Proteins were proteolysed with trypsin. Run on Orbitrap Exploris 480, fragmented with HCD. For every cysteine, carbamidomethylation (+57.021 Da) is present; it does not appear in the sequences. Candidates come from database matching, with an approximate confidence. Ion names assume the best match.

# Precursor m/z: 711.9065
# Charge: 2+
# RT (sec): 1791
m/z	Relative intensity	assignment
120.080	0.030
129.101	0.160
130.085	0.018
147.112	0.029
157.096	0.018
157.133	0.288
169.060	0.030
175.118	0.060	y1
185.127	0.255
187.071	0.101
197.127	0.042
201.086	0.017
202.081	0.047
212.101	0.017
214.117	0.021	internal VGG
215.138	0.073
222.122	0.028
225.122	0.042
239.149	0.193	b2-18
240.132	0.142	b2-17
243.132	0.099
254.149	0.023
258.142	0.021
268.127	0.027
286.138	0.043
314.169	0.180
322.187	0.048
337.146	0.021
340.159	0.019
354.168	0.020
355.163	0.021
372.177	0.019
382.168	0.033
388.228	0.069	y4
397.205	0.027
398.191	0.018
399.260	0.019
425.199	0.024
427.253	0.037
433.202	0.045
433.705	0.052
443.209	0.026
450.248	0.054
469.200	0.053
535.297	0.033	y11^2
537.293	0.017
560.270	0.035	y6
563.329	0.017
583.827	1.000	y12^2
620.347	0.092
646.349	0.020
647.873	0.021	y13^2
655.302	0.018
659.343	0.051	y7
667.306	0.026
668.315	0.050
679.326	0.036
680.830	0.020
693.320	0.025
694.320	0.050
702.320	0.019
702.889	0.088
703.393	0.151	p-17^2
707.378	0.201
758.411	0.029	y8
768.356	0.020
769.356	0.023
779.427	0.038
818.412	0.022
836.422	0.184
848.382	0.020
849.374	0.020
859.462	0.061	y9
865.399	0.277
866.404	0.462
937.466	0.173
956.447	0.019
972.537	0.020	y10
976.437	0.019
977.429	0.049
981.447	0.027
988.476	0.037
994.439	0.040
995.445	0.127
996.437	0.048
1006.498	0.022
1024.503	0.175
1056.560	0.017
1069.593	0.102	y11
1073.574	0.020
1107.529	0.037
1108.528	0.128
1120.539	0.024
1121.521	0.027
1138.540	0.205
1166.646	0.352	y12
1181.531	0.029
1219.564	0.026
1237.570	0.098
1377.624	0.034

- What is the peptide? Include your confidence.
  QKPPLTVVGDVGGR
ID confidence: 99%
Runners-up: none in contention